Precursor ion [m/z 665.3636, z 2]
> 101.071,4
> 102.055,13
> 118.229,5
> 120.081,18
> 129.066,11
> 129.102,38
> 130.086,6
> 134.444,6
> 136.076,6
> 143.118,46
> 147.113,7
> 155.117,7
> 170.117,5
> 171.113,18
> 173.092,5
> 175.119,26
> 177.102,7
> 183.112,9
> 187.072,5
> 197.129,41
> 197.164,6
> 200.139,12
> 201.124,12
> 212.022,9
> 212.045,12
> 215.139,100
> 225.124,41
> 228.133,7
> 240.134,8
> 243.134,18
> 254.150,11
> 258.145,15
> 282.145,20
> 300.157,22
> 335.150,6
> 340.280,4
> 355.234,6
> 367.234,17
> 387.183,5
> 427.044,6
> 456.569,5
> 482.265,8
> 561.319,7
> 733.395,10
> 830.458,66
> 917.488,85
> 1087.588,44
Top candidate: EIGISPTALLC[Carbamidomethyl]R
Confidence: 0.99
Molecular formula: C57H100N16O18S
Precursor error: +0.3 ppm
From protein: CTP synthase (pyrG, Q0KCE5)
Organism: Cupriavidus necator
Peaks accounted for: {"102.055": "a1", "143.118": "int(IG-CO)", "171.113": "int(IG)", "173.092": "int(TA)", "175.119": "y1", "183.112": "int(IS-H2O)", "201.124": "int(IS)", "215.139": "a2", "225.124": "b2-H2O", "240.134": "int(GIS-H2O)", "243.134": "b2", "258.145": "int(GIS)", "282.145": "b3-H2O", "300.157": "b3", "335.150": "y2", "482.265": "b5-H2O", "561.319": "y4", "733.395": "y6", "830.458": "y7", "917.488": "y8", "1087.588": "y10"}

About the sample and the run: The analysed material came from Cupriavidus necator H16. Conditions of this sample: strain: Re2058/pCB113 (derived from H16); material: promoter pull-down eluate from crude protein extract; medium: mineral salts medium with canola oil and urea; treatment: promoter DNA pull-down. The proteins were cleaved with trypsin. Spectra were acquired on Q Exactive HF. Fragments with a clear isotope pattern were recalculated as singly charged ions.